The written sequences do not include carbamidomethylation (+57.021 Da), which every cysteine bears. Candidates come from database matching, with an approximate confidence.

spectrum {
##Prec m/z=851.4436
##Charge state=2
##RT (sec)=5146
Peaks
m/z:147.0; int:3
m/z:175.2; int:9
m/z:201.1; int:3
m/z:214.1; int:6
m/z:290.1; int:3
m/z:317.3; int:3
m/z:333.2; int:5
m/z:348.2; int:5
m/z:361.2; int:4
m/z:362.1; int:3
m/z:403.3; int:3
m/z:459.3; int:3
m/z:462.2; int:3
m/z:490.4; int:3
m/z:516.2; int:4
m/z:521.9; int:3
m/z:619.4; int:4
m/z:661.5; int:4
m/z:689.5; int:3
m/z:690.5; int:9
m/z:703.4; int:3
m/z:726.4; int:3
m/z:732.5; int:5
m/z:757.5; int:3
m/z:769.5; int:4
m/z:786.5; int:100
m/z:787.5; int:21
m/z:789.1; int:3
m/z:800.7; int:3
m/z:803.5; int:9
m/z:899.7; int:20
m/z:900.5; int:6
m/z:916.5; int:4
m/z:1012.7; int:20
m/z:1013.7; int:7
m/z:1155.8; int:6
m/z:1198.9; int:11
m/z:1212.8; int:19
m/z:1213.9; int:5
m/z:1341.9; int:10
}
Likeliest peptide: AAAQSSNRM(ox)LDRPLR
Confidence: highly likely
Chemical formula: C68H120N26O23S | Precursor error: -0.8 ppm | Bond coverage: 5 of 14 | Source protein: Toxic anion resistance protein (DR_1127, Q9RVA2) | Residues: 92-106 | Neutral mass: 1700.873 Da
Fragment assignments:
m/z 175.2: y1
m/z 214.1: b3
m/z 516.2: b6
m/z 769.5: y6
m/z 786.5: b8
m/z 787.5: b8 M+1
m/z 899.7: y7-NH3
m/z 900.5: y7-NH3 M+1
m/z 916.5: y7

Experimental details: Protein digestion was performed with trypsin. Fragmentation by HCD. Expect fragment mass errors of up to 0.5 m/z.